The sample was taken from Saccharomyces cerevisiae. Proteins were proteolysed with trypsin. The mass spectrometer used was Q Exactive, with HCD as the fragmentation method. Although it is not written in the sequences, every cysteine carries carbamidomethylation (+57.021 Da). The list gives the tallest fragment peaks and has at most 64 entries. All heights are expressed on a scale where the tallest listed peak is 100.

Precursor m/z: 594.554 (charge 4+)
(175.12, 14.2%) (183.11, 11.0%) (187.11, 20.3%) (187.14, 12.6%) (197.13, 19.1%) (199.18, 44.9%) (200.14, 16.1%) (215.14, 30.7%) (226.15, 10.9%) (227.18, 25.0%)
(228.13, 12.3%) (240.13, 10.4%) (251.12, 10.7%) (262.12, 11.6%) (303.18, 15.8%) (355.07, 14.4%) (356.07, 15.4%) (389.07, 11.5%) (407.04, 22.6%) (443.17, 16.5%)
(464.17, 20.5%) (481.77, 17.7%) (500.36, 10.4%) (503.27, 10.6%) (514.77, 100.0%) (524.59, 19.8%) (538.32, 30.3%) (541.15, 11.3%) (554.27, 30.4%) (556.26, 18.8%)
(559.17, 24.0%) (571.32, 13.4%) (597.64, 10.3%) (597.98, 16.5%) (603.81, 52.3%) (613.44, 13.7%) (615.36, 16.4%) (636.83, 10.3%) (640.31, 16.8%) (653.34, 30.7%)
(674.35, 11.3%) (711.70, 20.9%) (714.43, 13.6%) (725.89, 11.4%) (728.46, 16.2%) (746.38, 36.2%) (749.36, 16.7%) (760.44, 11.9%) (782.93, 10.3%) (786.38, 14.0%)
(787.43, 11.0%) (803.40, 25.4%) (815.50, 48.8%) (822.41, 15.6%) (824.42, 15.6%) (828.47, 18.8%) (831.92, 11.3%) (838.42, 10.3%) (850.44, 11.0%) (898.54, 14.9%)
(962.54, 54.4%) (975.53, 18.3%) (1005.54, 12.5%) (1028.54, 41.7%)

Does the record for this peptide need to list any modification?
No, none to report.

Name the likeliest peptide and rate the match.
ELNDLKEFNMIPKEELEQR
Confidence: 0.99

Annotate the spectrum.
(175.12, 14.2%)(y1) (183.11, 11.0%)(?) (187.11, 20.3%)(?) (187.14, 12.6%)(?) (197.13, 19.1%)(?) (199.18, 44.9%)(?) (200.14, 16.1%)(?) (215.14, 30.7%)(a2) (226.15, 10.9%)(?) (227.18, 25.0%)(?)
(228.13, 12.3%)(?) (240.13, 10.4%)(?) (251.12, 10.7%)(?) (262.12, 11.6%)(?) (303.18, 15.8%)(y2) (355.07, 14.4%)(?) (356.07, 15.4%)(?) (389.07, 11.5%)(?) (407.04, 22.6%)(?) (443.17, 16.5%)(?)
(464.17, 20.5%)(?) (481.77, 17.7%)(?) (500.36, 10.4%)(?) (503.27, 10.6%)(?) (514.77, 100.0%)(y8^2) (524.59, 19.8%)(?) (538.32, 30.3%)(?) (541.15, 11.3%)(?) (554.27, 30.4%)(?) (556.26, 18.8%)(?)
(559.17, 24.0%)(?) (571.32, 13.4%)(y9^2) (597.64, 10.3%)(y14^3) (597.98, 16.5%)(y14^3 13C) (603.81, 52.3%)(?) (613.44, 13.7%)(?) (615.36, 16.4%)(?) (636.83, 10.3%)(y10^2) (640.31, 16.8%)(?) (653.34, 30.7%)(?)
(674.35, 11.3%)(y5) (711.70, 20.9%)(y17^3) (714.43, 13.6%)(?) (725.89, 11.4%)(?) (728.46, 16.2%)(?) (746.38, 36.2%)(?) (749.36, 16.7%)(?) (760.44, 11.9%)(?) (782.93, 10.3%)(?) (786.38, 14.0%)(y6-17)
(787.43, 11.0%)(?) (803.40, 25.4%)(y6) (815.50, 48.8%)(?) (822.41, 15.6%)(?) (824.42, 15.6%)(b7-18) (828.47, 18.8%)(?) (831.92, 11.3%)(y13^2) (838.42, 10.3%)(?) (850.44, 11.0%)(?) (898.54, 14.9%)(?)
(962.54, 54.4%)(?) (975.53, 18.3%)(?) (1005.54, 12.5%)(?) (1028.54, 41.7%)(y8)
Likely also present: ILM(+15.99)SDIVILR (2+), giving 227.18 (b2) | 500.36 (y4) | 613.44 (y5) | 728.46 (y6) | 815.50 (y7) | 962.54 (y8)